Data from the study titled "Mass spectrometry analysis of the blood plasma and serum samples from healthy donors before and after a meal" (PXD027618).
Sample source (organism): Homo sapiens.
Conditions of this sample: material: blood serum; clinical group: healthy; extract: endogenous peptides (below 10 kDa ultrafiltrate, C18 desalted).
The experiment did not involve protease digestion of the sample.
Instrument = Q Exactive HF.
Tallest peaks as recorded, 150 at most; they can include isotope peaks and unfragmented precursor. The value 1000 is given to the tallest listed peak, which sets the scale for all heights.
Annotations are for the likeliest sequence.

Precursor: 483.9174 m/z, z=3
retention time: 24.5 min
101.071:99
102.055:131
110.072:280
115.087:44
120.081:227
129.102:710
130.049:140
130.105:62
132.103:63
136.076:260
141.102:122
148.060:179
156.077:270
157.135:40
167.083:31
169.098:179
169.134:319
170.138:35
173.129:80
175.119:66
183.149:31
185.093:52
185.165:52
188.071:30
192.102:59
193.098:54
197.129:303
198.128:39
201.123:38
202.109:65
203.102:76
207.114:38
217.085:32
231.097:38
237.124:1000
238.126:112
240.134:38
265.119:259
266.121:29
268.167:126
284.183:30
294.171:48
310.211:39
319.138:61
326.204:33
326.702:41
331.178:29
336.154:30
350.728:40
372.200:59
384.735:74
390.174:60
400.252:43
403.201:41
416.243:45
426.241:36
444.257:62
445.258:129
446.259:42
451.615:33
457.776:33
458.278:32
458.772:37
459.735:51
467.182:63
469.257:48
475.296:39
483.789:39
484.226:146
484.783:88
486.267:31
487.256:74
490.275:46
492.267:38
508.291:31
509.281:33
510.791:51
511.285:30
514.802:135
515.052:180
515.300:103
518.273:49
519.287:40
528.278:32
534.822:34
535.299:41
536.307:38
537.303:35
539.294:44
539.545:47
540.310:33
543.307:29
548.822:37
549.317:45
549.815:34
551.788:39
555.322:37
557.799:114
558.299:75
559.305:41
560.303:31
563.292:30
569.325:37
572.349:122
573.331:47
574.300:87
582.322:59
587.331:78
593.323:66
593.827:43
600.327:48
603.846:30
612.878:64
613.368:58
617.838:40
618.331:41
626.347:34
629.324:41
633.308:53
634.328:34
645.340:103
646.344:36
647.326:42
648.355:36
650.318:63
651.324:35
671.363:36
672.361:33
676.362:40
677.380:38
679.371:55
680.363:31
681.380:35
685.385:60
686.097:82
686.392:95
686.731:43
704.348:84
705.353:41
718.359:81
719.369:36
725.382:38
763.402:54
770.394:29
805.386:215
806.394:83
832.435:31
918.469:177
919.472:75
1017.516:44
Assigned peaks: 102.055: immonium E; 110.072: immonium H; 136.076: immonium Y; 156.077: y1; 237.124: a2; 238.126: a2 13C; 265.119: b2; 266.121: b2 13C; 268.167: internal APV; 310.211: internal PVI; 319.138: y2; 336.154: b3; 372.200: y10 3+; 390.174: y3; 403.201: y7 2+; 459.735: y8 2+; 509.281: y9 2+; 518.273: y4; 557.799: y10 2+; 558.299: y10 2+ 13C; 593.323: y11 2+; 593.827: y11 2+ 13C; 647.326: y5; 718.359: y6; 805.386: y7; 806.394: y7 13C; 918.469: y8; 919.472: y8 13C
Call: TYAPVISAEKAYH (confident, 99%)
Formula: C67H100N16O20
Error: +0.3 ppm
Explained intensity: 33%
Bonds covered: 11 of 12
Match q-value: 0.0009
Order taken from the database: T1-Y2